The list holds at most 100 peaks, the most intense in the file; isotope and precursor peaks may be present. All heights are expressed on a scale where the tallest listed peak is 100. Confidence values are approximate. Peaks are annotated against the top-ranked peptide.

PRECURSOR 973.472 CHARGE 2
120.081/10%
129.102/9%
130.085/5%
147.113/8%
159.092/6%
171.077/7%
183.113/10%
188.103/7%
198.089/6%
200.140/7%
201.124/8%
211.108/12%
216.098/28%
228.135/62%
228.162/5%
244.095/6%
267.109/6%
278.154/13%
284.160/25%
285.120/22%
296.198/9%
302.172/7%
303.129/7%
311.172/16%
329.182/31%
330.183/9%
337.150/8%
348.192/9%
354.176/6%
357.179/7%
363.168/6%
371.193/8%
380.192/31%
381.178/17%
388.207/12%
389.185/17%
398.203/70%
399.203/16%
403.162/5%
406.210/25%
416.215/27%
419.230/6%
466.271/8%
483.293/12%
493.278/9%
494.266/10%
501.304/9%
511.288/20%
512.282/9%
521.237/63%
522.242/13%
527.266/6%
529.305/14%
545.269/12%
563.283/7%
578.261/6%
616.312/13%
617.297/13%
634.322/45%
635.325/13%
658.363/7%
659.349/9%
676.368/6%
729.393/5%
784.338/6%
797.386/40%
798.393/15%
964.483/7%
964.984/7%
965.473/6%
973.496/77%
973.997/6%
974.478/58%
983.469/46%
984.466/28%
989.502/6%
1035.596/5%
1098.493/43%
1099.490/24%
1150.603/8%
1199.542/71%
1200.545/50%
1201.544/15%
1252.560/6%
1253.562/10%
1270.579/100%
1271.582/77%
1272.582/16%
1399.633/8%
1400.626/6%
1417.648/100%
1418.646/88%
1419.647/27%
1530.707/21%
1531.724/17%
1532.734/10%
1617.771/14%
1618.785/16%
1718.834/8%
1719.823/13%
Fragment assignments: 147.113 y1 +K, 278.154 y2 +M, 406.210 y3 +Q, 521.237 y4 +D, 634.322 y5 +I, 797.386 y6 +Y, 983.469 y7 +W, 1098.493 y8 +D, 1199.542 y9 +T, 1270.579 y10 +A, 1417.648 y11 +F, 1617.771 y13 +SL, 1718.834 y14 +T, 228.135 b2 +IN, 329.182 b3 +T, 416.215 b4 +S, 529.305 b5 +L, 676.368 b6 +F, 129.102 y1-H2O, 130.085 y1-NH3, 389.185 y3-NH3, 616.312 y5-H2O, 617.297 y5-NH3, 1252.560 y10-H2O, 1253.562 y10-NH3, 1399.633 y11-H2O, 211.108 b2-NH3, 311.172 b3-H2O, 398.203 b4-H2O, 511.288 b5-H2O, 658.363 b6-H2O, 659.349 b6-NH3, 729.393 b7-H2O, 200.140 a2, 501.304 a5, 183.113 internal SL-H2O, 188.103 internal NT-CO, 198.089 internal NT-H2O, 201.124 internal SL, 216.098 internal NT, 244.095 internal DQ, 284.160 internal TSL-H2O, 285.120 internal NTS-H2O, 302.172 internal TSL, 303.129 internal NTS, 330.183 internal SLF-H2O, 348.192 internal SLF, 357.179 internal IDQ, 403.162 internal TDW, 419.230 internal SLFA, 578.261 internal DWYI, 120.081 imm F, 159.092 imm W, 399.203 b4-H2O M+1, 522.242 y4 M+1, 635.325 y5 M+1, 798.393 y6 M+1, 984.466 y7 M+1, 1099.490 y8 M+1, 1200.545 y9 M+1, 1201.544 y9 M+2, 1271.582 y10 M+1, 1272.582 y10 M+2, 1400.626 y11-H2O M+1, 1418.646 y11 M+1, 1419.647 y11 M+2, 1618.785 y13 M+1, 1719.823 y14 M+1
Peptide: INTSLFATDWYIDQMK (prob. 99%)
PTMs: none
Formula: C89H132N20O27S
Bond coverage: 14 of 15
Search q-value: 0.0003
Taxon: Cellulophaga lytica
Precursor neutral mass: 1944.929 Da
Order taken from the database: I1-N2

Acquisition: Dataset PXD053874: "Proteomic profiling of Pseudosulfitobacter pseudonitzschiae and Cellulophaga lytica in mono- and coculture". The study's record names Cellulophaga lytica and Pseudosulfitobacter pseudonitzschiae. The sample: material: cells from agar colonies; medium: RMAR agar (1.2% agar). The proteins had been digested by trypsin. Instrument used: Orbitrap Exploris 480. Fragmentation used: HCD.